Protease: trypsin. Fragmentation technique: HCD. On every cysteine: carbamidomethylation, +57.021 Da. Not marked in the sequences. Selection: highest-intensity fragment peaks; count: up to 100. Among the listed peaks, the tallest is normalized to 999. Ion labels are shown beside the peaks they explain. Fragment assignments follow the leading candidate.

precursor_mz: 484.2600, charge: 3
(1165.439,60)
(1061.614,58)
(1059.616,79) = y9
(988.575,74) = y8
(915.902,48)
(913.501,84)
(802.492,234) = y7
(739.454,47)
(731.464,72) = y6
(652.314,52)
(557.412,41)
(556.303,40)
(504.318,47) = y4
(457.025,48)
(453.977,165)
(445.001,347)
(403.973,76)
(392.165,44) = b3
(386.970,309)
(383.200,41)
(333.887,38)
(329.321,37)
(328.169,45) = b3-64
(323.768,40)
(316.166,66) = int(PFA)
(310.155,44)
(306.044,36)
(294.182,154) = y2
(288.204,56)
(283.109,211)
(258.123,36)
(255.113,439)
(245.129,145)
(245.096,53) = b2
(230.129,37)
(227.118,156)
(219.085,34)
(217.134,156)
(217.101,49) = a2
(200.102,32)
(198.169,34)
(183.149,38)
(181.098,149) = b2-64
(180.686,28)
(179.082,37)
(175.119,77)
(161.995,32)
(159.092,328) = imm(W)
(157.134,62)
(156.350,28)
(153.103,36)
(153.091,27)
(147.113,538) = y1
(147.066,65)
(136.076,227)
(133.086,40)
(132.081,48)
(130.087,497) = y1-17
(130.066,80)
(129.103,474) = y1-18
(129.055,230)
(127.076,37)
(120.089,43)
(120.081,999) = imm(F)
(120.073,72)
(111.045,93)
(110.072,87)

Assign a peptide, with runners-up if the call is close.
{"M(+15.99)PFAWAARPIFK": "confident"}

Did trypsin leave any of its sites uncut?
Zero missed sites.

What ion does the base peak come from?
m/z 120.081 = imm(F); the immonium ion of phenylalanine.

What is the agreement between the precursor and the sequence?
Error in ppm: -0.6 (calculated m/z 484.2603).